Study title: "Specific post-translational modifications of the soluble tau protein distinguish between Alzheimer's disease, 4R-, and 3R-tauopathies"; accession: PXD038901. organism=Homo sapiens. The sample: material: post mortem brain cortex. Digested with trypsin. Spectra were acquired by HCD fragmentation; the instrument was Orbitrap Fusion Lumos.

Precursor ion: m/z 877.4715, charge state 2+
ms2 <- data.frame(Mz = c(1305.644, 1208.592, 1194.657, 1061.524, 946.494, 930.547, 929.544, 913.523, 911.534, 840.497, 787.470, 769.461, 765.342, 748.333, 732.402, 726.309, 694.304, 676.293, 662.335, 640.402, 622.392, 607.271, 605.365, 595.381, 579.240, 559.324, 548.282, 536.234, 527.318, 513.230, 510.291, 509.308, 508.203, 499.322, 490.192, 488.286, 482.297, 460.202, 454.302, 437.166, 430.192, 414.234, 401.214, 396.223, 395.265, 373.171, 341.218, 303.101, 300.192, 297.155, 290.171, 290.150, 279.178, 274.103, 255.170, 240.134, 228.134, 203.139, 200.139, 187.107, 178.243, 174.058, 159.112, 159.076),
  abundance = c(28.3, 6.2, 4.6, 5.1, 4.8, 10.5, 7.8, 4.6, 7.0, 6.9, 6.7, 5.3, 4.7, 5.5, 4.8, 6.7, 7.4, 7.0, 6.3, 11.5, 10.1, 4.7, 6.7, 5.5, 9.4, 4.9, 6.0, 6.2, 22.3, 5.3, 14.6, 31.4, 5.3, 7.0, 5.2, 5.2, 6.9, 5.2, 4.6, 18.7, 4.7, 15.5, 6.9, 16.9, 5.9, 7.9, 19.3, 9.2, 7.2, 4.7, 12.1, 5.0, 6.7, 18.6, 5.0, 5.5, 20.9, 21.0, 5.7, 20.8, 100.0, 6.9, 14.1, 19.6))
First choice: SVINLLFAAYTGDVSAL
Confidence: 99%
PTMs: none | Explained intensity: 46% | Protein match: Glutaminase kidney isoform, mitochondrial (GLS, O94925) | Residues: 553-569 | Protein's organism: Homo sapiens | Observed mass: 1752.928 Da
Peak labels:
* 159.112 = a(2)
* 187.107 = b(2)
* 203.139 = y(2)
* 274.103 = int(TGD)
* 290.150 = int(FAA)
* 290.171 = y(3)
* 300.192 = b(3)
* 341.218 = int(INL)
* 373.171 = int(TGDV)
* 396.223 = b(4)-H2O
* 414.234 = b(4)
* 437.166 = int(YTGD)
* 454.302 = int(INLL)
* 488.286 = int(NLLF)
* 499.322 = a(5)
* 509.308 = b(5)-H2O
* 510.291 = b(5)-NH3
* 527.318 = b(5)
* 622.392 = b(6)-H2O
* 640.402 = b(6)
* 662.335 = y(7)
* 769.461 = b(7)-H2O
* 787.470 = b(7)
* 840.497 = b(8)-H2O
* 911.534 = b(9)-H2O
* 929.544 = b(9)